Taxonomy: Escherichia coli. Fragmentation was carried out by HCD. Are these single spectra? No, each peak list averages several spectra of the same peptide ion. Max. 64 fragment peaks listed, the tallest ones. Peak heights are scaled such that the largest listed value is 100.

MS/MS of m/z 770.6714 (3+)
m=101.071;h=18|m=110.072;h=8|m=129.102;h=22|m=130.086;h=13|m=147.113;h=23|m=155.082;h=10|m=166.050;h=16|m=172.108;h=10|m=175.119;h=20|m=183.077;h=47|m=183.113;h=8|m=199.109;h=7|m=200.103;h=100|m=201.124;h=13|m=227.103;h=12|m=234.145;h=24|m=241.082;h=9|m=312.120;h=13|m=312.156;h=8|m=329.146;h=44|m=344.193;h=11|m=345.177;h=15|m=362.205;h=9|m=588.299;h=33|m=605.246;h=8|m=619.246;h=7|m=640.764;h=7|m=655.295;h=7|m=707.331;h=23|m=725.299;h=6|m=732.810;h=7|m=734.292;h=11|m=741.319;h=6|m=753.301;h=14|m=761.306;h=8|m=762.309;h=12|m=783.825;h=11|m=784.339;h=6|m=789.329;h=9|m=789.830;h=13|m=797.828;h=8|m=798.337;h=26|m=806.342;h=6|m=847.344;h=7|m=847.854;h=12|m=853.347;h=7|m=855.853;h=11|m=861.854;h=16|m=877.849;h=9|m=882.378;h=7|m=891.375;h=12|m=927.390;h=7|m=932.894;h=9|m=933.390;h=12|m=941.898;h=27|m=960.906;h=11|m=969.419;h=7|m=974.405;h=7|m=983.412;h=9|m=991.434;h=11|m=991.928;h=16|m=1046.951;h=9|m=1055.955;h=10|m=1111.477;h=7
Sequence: AQEVTADNNQQAASGAQPEQSK with a potassium ion in place of a proton (+37.956 Da) (unlocalised)
Est. probability: 90%
Organism: Escherichia coli
Marked peaks: 200.103 b2, 183.077 b2-NH3, 329.146 b3, 588.299 y5, 941.898 y18^2+, 234.145 y2, 147.113 y1, 129.102 y1-H2O, 101.071 Imm-Q, 991.928 y19^2+ isotope, 345.177 y3-NH3, 312.120 b3-NH3, 130.086 y1-NH3, 201.124 internal VT, 847.854 y16-NH3^2+ isotope, 933.390 y18-NH3^2+, 891.375 y17^2+, 227.103 internal PE, 991.434 y19^2+, 855.853 y16^2+, 344.193 y3-H2O, 172.108 a2, 1055.955 y20^2+, 362.205 y3, 932.894 y18-H2O^2+, 1046.951 y20-H2O^2+, 183.113 internal VT-H2O, 199.109 internal PE-CO, 882.378 y17-H2O^2+, 847.344 y16-NH3^2+, 1111.477 y21-NH3^2+